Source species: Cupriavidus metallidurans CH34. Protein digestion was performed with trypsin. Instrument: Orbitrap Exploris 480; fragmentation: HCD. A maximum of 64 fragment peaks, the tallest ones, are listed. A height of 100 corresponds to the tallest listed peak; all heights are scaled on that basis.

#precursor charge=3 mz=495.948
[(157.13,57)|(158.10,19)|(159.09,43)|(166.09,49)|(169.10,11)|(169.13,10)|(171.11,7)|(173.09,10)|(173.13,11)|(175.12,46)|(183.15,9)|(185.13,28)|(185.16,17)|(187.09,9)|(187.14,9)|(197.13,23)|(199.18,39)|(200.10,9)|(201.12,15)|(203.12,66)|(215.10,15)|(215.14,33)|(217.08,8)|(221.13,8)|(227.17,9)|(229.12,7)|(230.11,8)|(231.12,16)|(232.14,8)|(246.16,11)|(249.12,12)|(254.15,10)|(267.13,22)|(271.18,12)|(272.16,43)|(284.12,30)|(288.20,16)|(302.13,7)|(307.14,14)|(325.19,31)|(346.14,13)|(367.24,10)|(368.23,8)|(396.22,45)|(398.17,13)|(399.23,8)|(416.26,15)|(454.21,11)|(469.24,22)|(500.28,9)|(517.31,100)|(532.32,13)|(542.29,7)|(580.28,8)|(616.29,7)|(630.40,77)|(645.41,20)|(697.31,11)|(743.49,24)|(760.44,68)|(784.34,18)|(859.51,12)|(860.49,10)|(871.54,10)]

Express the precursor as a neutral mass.
1484.822 Da = 3 × (m/z − 1.00728).

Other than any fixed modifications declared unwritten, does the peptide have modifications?
No modifications to list.

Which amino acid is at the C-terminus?
Arginine, i.e. R.

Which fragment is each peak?
175.12 [y_1], 288.20 [y_2], 416.26 [y_3], 517.31 [y_4], 630.40 [y_5], 743.49 [y_6], 871.54 [y_7], 185.13 [b_2], 399.23 [b_4], 271.18 [y_2-NH3], 500.28 [y_4-NH3], 157.13 [a_2], 284.12 [internal VDS-H2O], 302.13 [internal VDS]

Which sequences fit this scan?
ALVDSEQIITQLR [99%]
Looks chimeric with: MVDIIMIR, 2+, precursor 495.78. Ions: 231.12 [b_2], 346.14 [b_3], 532.32 [y_4], 645.41 [y_5], 760.44 [y_6], 859.51 [y_7]